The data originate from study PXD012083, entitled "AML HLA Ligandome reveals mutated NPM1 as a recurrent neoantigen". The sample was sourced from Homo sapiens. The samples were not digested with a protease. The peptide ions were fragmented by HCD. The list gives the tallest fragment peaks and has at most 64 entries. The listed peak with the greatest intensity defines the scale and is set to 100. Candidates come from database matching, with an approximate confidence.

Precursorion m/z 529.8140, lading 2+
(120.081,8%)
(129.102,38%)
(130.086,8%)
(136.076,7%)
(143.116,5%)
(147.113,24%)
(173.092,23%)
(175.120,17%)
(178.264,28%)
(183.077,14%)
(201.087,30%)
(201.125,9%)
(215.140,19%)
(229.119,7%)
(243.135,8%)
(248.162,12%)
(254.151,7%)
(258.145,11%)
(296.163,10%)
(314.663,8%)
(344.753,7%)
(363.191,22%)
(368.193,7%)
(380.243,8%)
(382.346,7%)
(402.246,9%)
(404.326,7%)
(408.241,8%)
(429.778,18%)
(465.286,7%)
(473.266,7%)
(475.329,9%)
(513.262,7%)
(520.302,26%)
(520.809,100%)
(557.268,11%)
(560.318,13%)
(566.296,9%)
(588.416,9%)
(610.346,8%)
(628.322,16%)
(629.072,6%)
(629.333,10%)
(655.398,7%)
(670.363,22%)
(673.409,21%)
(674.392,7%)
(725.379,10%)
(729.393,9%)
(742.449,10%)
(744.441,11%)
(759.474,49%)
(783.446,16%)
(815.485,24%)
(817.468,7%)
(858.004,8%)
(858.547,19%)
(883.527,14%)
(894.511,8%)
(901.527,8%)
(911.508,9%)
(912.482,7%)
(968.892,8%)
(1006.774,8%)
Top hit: EAVGNIKVTK, 0.99
Modifications: none | Formula: C46H83N13O15 | Calculated mass: 1057.6132 Da | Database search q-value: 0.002 | Protein match: ATP-dependent RNA helicase DDX18 (DDX18, Q9NVP1) | Organism: Homo sapiens | Measured neutral mass: 1057.613 Da
Fragment matches:
147.113	y1
248.162	y2
475.329	y4
588.416	y5
759.474	y7
380.243	y7++
858.547	y8
429.778	y8++
465.286	y9++
201.087	b2
129.102	y1-H2O
130.086	y1-NH3
742.449	y7-NH3
183.077	b2-H2O
566.296	b6-H2O
894.511	b9-H2O
173.092	a2
520.809	precursor-H2O++